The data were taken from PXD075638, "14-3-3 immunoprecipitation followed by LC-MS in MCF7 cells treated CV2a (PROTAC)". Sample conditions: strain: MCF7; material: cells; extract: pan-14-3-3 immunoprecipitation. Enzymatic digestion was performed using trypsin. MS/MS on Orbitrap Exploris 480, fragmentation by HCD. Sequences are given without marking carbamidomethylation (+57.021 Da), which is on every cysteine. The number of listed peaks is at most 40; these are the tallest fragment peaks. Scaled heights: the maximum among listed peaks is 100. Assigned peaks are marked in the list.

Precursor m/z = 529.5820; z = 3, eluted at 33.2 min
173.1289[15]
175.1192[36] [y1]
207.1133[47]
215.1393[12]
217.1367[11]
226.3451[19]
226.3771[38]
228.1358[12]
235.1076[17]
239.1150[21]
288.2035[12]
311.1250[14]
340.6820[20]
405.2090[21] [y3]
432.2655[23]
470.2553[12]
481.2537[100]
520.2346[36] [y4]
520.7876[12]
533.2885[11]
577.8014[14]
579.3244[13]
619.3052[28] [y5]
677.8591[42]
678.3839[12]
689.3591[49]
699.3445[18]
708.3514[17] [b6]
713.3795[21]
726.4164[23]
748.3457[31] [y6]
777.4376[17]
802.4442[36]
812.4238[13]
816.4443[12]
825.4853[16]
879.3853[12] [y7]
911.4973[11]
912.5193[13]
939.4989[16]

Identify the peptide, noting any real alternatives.
TPLHCVMEVDTER - 0.99

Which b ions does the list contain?
b6.

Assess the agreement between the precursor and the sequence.
We calculate m/z 529.5816, so the error is +0.8 ppm.

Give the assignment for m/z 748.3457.
The peak at m/z 748.3457 comes from y6, that is, the last 6 residues (EVDTER), charge 1+.

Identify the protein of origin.
ATP-binding cassette sub-family F member 2 (ABCF2, Q9UG63), residues 157 to 169.